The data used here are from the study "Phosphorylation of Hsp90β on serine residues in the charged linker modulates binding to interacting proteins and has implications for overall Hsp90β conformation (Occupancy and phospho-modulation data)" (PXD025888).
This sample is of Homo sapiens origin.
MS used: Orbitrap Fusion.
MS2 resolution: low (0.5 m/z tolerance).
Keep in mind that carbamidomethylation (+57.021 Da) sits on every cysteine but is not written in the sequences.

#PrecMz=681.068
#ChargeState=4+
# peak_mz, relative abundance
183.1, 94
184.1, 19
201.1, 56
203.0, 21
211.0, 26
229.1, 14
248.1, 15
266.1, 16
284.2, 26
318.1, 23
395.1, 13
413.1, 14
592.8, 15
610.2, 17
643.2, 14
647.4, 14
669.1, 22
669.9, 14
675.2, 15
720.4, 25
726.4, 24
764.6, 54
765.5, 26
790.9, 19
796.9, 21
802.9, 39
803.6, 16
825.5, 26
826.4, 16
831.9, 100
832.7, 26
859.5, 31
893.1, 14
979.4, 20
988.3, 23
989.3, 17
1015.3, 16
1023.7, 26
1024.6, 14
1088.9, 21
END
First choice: EVSDDEAEEK(+8)EDK(+8)EEEK(+8)EK(+8)EEK(+8) [confident]
PTMs: a heavy SILAC label on K10, a heavy SILAC label on K13, a heavy SILAC label on K17, a heavy SILAC label on K19 and a heavy SILAC label on K22
Chemical formula: C78[13C]30H173N17[15N]10O52
Backbone bonds with an ion: 10 of 21
Protein's organism: Homo sapiens
Residues whose order the peaks leave open: E1-V2, K10-E14, E15-K19, E21-K22
Peak identities: 284.2 = y2, 413.1 = y3, 859.5 = y13²⁺, 988.3 = y15²⁺, 1088.9 = y17²⁺, 764.6 = y18³⁺, 802.9 = y19³⁺, 831.9 = y20³⁺, 229.1 = b2, 675.2 = b6, 825.5 = b14²⁺, 266.1 = y2-H2O, 395.1 = y3-H2O, 211.0 = b2-H2O, 201.1 = a2